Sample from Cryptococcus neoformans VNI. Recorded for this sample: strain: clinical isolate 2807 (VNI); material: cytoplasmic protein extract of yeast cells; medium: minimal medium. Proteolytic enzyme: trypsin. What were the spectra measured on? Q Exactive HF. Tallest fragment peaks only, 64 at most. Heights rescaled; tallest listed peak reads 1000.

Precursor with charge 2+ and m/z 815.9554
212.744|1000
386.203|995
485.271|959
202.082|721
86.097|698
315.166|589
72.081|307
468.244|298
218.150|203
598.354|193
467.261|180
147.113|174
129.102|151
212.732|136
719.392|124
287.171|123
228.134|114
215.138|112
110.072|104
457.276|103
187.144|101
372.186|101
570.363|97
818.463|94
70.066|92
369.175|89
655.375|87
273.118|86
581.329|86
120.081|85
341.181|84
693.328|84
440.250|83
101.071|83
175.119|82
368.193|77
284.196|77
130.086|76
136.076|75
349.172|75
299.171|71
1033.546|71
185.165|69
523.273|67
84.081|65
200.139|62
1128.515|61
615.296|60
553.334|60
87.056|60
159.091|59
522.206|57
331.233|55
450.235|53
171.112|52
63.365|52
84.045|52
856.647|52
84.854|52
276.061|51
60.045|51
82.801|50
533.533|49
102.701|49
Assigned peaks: y1 +K at 147.113 | y2 +A at 218.150 | y3 +L at 331.233 | y7 at 719.392 | y8 +V at 818.463 | y11 +GTG at 1033.546 | b2 +SN at 202.082 | b3 +I at 315.166 | b4 +A at 386.203 | b5 +V at 485.271 | b6 +I at 598.354 | b7 +G at 655.375 | y1-18 at 129.102 | y1-17 at 130.086 | y2-18 at 200.139 | b4-18 at 368.193 | b4-17 at 369.175 | b5-18 at 467.261 | b5-17 at 468.244 | b6-17 at 581.329 | a1 at 60.045 | a3 at 287.171 | a5 at 457.276 | a6 at 570.363 | internal AV at 171.112 | internal NI at 228.134 | internal IAV at 284.196 | internal NIA at 299.171 | imm V at 72.081 | imm E-18 at 84.045 | imm K-17 at 84.081 | imm L/I at 86.097 | imm N at 87.056
Possible identities:
1. SNIAVIGTGVSTEALAK - high
Modified residues: none
Error: +1.5 ppm
Intensity explained: 69%
Organism: Cryptococcus neoformans
Neutral mass: 1629.896 Da
Residues the ladder does not order: S1-N2, T8-G9, S11-A14